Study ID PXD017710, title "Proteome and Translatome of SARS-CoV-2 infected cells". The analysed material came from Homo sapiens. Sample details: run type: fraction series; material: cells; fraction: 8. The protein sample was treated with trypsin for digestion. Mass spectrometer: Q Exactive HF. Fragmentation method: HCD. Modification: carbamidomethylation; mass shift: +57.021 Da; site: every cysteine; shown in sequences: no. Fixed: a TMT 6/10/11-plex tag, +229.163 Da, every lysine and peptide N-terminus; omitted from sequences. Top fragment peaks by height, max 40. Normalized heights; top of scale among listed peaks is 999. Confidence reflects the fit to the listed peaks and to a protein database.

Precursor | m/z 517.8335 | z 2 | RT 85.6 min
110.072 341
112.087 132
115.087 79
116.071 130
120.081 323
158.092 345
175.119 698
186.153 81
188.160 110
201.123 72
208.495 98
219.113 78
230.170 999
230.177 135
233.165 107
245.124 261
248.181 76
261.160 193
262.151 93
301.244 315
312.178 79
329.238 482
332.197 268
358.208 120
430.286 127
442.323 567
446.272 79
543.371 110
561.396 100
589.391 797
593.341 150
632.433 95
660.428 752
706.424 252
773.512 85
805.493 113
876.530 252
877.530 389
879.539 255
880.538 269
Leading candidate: VLFALSR (confidence 0.99)
Modifications: only the fixed ones; Formula: C46[13C]4H84N11[15N]O11; Calculated monoisotopic mass: 1033.6487 Da; Precursor mass error: +3.6 ppm; Neutral mass: 1033.652 Da
Labelled peaks: 175.119 = y1, 262.151 = y2, 446.272 = y4, 593.341 = y5, 706.424 = y6, 329.238 = b1, 442.323 = b2, 589.391 = b3, 660.428 = b4, 773.512 = b5, 158.092 = y1-NH3, 245.124 = y2-NH3, 358.208 = y3-NH3, 301.244 = a1, 561.396 = a3, 632.433 = a4, 201.123 = internal LS, 219.113 = internal FA, 233.165 = internal LF-CO, 261.160 = internal LF, 332.197 = internal LFA, 112.087 = imm. R-NH3, 120.081 = imm. F, 230.170 = intact tag